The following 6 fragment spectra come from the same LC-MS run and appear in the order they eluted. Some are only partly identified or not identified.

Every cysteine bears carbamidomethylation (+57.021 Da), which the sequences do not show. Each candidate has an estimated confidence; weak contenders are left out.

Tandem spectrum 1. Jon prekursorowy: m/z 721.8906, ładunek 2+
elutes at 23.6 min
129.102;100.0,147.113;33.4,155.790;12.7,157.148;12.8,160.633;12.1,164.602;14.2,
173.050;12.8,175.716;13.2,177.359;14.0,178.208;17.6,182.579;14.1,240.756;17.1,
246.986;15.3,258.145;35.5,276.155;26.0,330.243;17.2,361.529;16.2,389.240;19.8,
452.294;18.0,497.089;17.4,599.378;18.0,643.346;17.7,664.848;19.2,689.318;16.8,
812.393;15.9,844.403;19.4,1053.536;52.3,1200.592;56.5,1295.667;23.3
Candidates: none found

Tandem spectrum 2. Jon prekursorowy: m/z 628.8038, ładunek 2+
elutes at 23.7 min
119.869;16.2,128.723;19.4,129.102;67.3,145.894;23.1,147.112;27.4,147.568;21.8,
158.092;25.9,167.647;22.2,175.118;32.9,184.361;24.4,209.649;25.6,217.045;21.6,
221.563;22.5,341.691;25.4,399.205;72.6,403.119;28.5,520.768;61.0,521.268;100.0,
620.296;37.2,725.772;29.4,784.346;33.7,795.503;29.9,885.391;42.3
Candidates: unidentified

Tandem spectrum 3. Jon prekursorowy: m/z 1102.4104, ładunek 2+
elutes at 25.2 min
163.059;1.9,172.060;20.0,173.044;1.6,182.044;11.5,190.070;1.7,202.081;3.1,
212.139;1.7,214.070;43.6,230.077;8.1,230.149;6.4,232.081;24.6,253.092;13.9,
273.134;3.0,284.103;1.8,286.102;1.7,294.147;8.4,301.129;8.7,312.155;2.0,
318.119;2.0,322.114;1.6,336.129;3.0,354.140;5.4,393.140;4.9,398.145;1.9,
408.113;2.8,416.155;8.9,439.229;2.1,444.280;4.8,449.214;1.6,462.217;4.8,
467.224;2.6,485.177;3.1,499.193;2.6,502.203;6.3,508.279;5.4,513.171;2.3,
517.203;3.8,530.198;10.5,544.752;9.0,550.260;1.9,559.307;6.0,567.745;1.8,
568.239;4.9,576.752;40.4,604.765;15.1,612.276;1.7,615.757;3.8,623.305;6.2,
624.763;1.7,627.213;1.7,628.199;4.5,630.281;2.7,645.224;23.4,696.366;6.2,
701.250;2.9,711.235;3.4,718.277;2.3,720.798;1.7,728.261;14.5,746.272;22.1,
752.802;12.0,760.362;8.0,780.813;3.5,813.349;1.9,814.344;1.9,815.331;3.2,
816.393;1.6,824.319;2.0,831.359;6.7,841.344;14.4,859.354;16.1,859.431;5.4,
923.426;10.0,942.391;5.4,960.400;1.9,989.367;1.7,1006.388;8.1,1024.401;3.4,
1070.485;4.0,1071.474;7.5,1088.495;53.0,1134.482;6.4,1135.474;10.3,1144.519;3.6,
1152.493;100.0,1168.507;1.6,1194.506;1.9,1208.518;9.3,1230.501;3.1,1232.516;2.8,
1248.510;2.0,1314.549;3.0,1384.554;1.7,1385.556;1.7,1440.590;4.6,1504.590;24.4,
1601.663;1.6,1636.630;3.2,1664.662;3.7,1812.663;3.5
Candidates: no peptide assigned

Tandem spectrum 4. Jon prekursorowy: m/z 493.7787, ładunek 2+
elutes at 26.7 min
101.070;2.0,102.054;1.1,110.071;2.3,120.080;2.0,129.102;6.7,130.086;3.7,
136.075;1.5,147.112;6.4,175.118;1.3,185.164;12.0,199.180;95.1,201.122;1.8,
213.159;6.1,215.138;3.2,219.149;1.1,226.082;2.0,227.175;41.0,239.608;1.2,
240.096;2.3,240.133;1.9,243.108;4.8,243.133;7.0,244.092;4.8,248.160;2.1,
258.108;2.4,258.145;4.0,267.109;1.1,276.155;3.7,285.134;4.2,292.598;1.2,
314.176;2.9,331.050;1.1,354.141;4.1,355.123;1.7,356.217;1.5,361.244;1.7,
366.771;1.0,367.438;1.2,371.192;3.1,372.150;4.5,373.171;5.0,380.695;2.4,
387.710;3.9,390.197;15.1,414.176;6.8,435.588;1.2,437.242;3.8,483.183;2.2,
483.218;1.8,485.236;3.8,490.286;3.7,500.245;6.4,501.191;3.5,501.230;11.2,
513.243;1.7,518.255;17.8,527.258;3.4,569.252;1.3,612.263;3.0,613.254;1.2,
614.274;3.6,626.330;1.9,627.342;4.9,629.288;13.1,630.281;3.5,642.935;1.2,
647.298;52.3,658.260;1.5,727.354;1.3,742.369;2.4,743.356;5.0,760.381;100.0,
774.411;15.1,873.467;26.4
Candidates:
  LLIEQNEK, 0.99
Calculated mass: 985.5444 Da | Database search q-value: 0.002
Peak assignments: y1 (147.112) | y2 (276.155) | y3 (390.197) | y4 (518.255) | y5 (647.298) | y6 (760.381) | y6++ (380.695) | y7 (873.467) | b2 (227.175) | y1-H2O (129.102) | y1-NH3 (130.086) | y2-H2O (258.145) | y3-NH3 (373.171) | y4-H2O (500.245) | y4-NH3 (501.230) | y5-H2O (629.288) | y6-H2O (742.369) | y6-NH3 (743.356) | a2 (199.180) | int. IE-CO (215.138) | int. NE-H2O (226.082) | int. EQ-H2O (240.096) | int. QN (243.108) | int. IE (243.133) | int. NE (244.092) | int. EQ (258.108) | int. EQN-H2O (354.141) | int. LIE (356.217) | int. IEQ (371.192) | int. EQN (372.150) | int. IEQN (485.236) | int. EQNE (501.191) | Q immonium (101.070) | E immonium (102.054)
Further peaks fit a co-eluting peptide: IVFHEITK [z=2] - b2 (213.159) | y2 (248.160) | y3 (361.244) | y4 (490.286) | b5 (626.330) | y5 (627.342) | y6 (774.411)

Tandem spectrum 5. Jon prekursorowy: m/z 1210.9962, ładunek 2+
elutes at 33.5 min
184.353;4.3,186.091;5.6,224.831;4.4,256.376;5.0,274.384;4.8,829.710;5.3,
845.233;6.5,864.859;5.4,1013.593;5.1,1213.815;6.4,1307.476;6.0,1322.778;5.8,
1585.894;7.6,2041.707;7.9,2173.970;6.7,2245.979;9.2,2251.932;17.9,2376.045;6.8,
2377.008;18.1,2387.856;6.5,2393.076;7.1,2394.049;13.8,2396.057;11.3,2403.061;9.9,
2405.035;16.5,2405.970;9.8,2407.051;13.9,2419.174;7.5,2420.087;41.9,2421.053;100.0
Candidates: unassigned

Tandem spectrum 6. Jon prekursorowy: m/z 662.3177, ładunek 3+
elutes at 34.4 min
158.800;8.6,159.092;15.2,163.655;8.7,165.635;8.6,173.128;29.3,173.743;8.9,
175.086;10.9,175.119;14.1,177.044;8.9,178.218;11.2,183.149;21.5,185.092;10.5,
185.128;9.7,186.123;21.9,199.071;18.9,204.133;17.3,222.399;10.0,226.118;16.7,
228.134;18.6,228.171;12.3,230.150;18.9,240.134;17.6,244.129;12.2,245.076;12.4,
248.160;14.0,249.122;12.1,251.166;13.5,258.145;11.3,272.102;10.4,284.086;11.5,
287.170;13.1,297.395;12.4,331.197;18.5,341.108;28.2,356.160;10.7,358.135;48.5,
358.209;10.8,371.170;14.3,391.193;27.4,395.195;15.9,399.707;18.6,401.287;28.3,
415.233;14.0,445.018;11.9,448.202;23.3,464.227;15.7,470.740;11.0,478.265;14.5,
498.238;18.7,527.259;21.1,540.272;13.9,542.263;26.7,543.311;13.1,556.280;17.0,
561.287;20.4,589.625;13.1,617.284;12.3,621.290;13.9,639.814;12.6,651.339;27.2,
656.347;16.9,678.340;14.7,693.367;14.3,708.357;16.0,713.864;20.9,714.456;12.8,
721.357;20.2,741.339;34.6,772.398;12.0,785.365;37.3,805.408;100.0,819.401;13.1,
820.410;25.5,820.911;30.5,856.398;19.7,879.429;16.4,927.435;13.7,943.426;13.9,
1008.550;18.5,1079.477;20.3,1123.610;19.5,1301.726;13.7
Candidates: not identified

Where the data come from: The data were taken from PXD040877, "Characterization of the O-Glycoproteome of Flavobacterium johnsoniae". The sample was obtained from Flavobacterium johnsoniae UW101. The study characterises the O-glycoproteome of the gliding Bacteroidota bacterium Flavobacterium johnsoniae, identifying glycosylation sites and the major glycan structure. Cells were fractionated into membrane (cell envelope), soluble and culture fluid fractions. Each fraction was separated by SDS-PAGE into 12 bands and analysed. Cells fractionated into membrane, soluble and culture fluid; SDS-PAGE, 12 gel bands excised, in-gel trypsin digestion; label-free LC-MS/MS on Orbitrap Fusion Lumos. Sample details: strain: UW101; extract: SDS-PAGE gel bands, trypsin digest. Digestion was done with trypsin. What were the spectra measured on? Orbitrap Fusion Lumos.